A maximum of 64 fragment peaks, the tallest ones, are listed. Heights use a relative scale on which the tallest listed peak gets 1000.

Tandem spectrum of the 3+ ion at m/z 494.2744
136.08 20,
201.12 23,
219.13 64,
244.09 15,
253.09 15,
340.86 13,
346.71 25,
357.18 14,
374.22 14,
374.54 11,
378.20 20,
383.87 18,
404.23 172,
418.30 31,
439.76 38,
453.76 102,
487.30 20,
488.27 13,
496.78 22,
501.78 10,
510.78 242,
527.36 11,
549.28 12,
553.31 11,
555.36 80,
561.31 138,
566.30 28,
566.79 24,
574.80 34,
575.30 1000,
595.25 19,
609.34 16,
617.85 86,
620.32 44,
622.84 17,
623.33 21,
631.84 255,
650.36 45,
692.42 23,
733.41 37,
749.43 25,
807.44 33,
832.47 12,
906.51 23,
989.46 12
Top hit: (tmtpro)-IHHDVNELLS
Estimated probability: 99%
PTMs: a TMTpro tag on the N-terminus; Formula: C59[13C]7H106N16[15N]2O20; Theoretical neutral mass: 1479.8006 Da; Precursor mass error: +0.5 ppm; Share of listed intensity explained: 77%; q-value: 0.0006; Protein: Gamma-tubulin complex component 2 (Tubgcp2, Q921G8); Residues: 6-15; Cleavage: one end was not made by the enzyme
Peak annotations: 201.12 -> y2-H2O, 219.13 -> y2, 244.09 -> int. NE, 253.09 -> int. HD, 346.71 -> b3²⁺, 357.18 -> int. NEL, 404.23 -> b4²⁺, 418.30 -> b1, 453.76 -> b5²⁺, 488.27 -> p-H2O³⁺, 501.78 -> b6-H2O²⁺, 510.78 -> b6²⁺, 527.36 -> a2, 555.36 -> b2, 566.30 -> b7-H2O²⁺, 566.79 -> b7-NH3²⁺, 575.30 -> y5, 622.84 -> b8-H2O²⁺, 623.33 -> b8-NH3²⁺, 631.84 -> b8²⁺, 692.42 -> b3, 807.44 -> b4, 906.51 -> b5

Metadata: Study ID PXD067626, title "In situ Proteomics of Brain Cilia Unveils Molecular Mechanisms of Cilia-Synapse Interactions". The sample was taken from Mus musculus. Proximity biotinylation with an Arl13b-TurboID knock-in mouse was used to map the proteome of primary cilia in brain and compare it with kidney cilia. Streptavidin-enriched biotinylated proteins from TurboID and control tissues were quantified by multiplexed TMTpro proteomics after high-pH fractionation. Conditions of this sample: extract: streptavidin-enriched biotinylated proteins; fraction: fraction 4. Cleavage enzyme: trypsin. Fragmented by HCD.